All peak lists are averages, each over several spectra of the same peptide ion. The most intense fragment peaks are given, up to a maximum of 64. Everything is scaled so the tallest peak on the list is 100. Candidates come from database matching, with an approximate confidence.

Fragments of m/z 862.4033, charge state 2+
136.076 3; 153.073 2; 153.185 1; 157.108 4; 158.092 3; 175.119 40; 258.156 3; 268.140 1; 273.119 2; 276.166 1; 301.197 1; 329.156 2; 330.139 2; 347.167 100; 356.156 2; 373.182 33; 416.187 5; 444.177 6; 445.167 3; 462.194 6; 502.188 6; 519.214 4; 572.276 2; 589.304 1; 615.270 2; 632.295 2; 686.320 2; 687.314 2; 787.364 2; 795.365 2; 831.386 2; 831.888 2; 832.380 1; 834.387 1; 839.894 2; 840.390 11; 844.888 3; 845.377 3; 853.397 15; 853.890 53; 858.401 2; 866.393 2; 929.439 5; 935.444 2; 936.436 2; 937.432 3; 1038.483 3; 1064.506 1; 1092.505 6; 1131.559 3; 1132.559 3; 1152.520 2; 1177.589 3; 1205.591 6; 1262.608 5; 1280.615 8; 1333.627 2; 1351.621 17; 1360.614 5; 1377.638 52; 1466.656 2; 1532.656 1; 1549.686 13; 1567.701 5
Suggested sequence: RTDAQNTAAYIGN[Deamidated]GDR [very strong, 99%]
Matched intensity: 90%; Bond coverage: 13 of 15; Organism: Escherichia coli; Order taken from the database: A4-Q5, G14-D15
Annotation:
136.076 3 [imm. Y]; 153.073 2 [unassigned]; 153.185 1 [unassigned]; 157.108 4 [y1-H2O]; 158.092 3 [y1-NH3]; 175.119 40 [y1]; 258.156 3 [b2]; 268.140 1 [unassigned]; 273.119 2 [y2-NH3]; 276.166 1 [unassigned]; 301.197 1 [unassigned]; 329.156 2 [y3-H2O]; 330.139 2 [y3-NH3]; 347.167 100 [y3]; 356.156 2 [b3-NH3]; 373.182 33 [b3]; 416.187 5 [unassigned]; 444.177 6 [y4-H2O]; 445.167 3 [y4-NH3]; 462.194 6 [y4]; 502.188 6 [y5-NH3]; 519.214 4 [y5]; 572.276 2 [b5]; 589.304 1 [unassigned]; 615.270 2 [y6-NH3]; 632.295 2 [y6]; 686.320 2 [b6]; 687.314 2 [unassigned]; 787.364 2 [b7]; 795.365 2 [y7]; 831.386 2 [unassigned]; 831.888 2 [unassigned]; 832.380 1 [unassigned]; 834.387 1 [unassigned]; 839.894 2 [unassigned]; 840.390 11 [b8-H2O]; 844.888 3 [unassigned]; 845.377 3 [unassigned]; 853.397 15 [precursor-H2O++]; 853.890 53 [precursor-NH3++]; 858.401 2 [b8]; 866.393 2 [y8]; 929.439 5 [b9]; 935.444 2 [unassigned]; 936.436 2 [unassigned]; 937.432 3 [y9]; 1038.483 3 [y10]; 1064.506 1 [a10]; 1092.505 6 [b10]; 1131.559 3 [unassigned]; 1132.559 3 [unassigned]; 1152.520 2 [y11]; 1177.589 3 [a11]; 1205.591 6 [b11]; 1262.608 5 [b12]; 1280.615 8 [unassigned]; 1333.627 2 [y13-H2O]; 1351.621 17 [y13]; 1360.614 5 [b13-NH3]; 1377.638 52 [b13]; 1466.656 2 [y14]; 1532.656 1 [b15-NH3]; 1549.686 13 [b15]; 1567.701 5 [y15]

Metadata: Taxonomy: Escherichia coli. Fragmentation was done with HCD.